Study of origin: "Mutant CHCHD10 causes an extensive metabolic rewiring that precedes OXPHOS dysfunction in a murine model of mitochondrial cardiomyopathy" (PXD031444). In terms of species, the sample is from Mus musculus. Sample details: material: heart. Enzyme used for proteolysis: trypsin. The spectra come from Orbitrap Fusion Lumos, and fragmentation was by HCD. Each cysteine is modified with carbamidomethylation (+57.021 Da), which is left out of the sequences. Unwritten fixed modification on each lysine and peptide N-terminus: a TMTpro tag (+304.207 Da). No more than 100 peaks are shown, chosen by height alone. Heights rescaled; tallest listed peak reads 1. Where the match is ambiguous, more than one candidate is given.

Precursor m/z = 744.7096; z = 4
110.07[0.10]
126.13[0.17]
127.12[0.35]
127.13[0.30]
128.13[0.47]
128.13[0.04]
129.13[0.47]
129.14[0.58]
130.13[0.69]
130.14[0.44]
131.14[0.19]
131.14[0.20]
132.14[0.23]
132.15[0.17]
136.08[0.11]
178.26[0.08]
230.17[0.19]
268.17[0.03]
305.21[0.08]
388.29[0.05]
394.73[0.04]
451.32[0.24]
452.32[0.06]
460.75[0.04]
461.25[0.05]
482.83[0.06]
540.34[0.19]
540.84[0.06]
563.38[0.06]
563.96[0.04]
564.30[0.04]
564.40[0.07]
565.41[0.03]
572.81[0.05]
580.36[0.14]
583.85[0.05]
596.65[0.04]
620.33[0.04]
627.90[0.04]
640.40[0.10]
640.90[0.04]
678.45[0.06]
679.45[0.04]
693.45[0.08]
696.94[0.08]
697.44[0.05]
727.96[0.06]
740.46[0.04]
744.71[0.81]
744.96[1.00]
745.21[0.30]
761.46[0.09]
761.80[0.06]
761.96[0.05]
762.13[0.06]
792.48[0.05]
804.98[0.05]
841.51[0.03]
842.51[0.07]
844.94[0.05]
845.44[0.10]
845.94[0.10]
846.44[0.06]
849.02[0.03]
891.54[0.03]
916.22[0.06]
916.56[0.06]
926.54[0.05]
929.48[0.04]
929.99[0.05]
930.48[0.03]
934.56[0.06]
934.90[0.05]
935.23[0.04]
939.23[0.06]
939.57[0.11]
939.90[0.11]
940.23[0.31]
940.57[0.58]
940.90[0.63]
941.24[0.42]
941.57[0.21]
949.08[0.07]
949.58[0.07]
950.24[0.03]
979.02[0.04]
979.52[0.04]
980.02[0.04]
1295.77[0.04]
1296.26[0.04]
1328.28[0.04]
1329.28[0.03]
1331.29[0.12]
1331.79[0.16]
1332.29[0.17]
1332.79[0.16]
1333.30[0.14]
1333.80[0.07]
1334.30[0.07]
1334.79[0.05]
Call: QKVDSLLESLEKIEK - very strong
Mods: only the fixed ones
Theoretical neutral mass: 2974.8061 Da
Precursor error: +1.1 ppm
Explained intensity: 59%
Cleavages seen: 12 of 14
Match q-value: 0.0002
What each peak is: 126.13 [reporter ion]; 127.12 [reporter ion]; 127.13 [reporter ion]; 128.13 [reporter ion]; 128.13 [reporter ion]; 129.13 [reporter ion]; 129.14 [reporter ion]; 130.13 [reporter ion]; 130.14 [reporter ion]; 131.14 [reporter ion]; 131.14 [reporter ion]; 132.14 [reporter ion]; 132.15 [reporter ion]; 305.21 [whole tag]; 451.32 [y1]; 452.32 [y1 isotope]; 482.83 [b3++]; 540.34 [b4++]; 540.84 [b4++ isotope]; 563.38 [y4++]; 580.36 [y2]; 583.85 [b5++]; 627.90 [y5++]; 640.40 [b6++]; 640.90 [b6++ isotope]; 693.45 [y3]; 696.94 [b7++]; 697.44 [b7++ isotope]; 727.96 [y7++]; 740.46 [parent-NH3++++]; 744.71 [parent++++]; 744.96 [parent++++ isotope]; 745.21 [parent++++ 2nd isotope]; 761.46 [b8++]; 761.96 [b8++ isotope]; 792.48 [y8++]; 804.98 [b9++]; 842.51 [b14+++]; 849.02 [y9++]; 949.08 [y11++]; 949.58 [y11++ isotope]